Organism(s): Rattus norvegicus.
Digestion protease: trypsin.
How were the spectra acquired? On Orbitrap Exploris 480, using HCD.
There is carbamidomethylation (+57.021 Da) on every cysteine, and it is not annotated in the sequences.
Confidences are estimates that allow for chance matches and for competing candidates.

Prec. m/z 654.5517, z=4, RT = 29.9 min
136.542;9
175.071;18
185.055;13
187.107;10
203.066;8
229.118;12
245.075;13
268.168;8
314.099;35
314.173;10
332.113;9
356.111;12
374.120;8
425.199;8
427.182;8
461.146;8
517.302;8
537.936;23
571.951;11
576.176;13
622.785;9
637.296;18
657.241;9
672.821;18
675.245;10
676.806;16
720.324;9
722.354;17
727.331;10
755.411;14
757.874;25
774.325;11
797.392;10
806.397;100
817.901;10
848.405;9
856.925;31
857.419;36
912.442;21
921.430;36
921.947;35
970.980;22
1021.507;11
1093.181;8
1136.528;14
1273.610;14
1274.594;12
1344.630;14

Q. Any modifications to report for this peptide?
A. Nope.

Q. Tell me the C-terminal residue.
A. That is lysine (K).

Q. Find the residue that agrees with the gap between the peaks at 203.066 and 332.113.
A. A residue mass of 129.043, that of glutamate (E), matches the observed gap of 129.047.

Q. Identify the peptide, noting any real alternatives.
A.
* DSEEDVVETPAVAHDEHTHQEIK 99%

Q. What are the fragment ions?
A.
* 806.40 = y14 2+
* 857.42 = y15 2+ 13C
* 921.43 = y16 2+
* 314.10 = b3-H2O
* 856.93 = y15 2+
* 757.87 = y13 2+
* 537.94 = y14 3+
* 970.98 = y17 2+
* 912.44 = y16-H2O 2+
* 175.07 = a2
* 672.82 = y11 2+
* 637.30 = y10 2+
* 722.35 = y12 2+
* 1344.63 = y11
* 755.41 = y6
* 1273.61 = y10
* 1136.53 = y9
* 576.18 = b5
* 185.06 = b2-H2O
* 356.11 = internal-EED-H2O
* 229.12 = internal-VE
* 1021.51 = y8
* 774.33 = b7
* 314.17 = internal-DVV
* 797.39 = y14-H2O 2+
* 675.25 = b6
* 657.24 = b6-H2O
* 332.11 = b3
* 848.41 = y15-NH3 2+
* 203.07 = b2
* 461.15 = b4
* 517.30 = y4
* 425.20 = y10 3+
* 374.12 = internal-EED
* 268.17 = internal-PAV

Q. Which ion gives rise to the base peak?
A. m/z 806.397 is y14 2+: the last 14 residues (PAVAHDEHTHQEIK), charge 2+.

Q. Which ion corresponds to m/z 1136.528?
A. The signal at m/z 1136.528 is annotated y9: the last 9 residues (DEHTHQEIK), charge 1+.

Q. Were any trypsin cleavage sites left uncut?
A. No missed cleavages.

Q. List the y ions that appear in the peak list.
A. y4, y6, y8, y9, y10, y11, y12, y13, y14, y15, y16 and y17.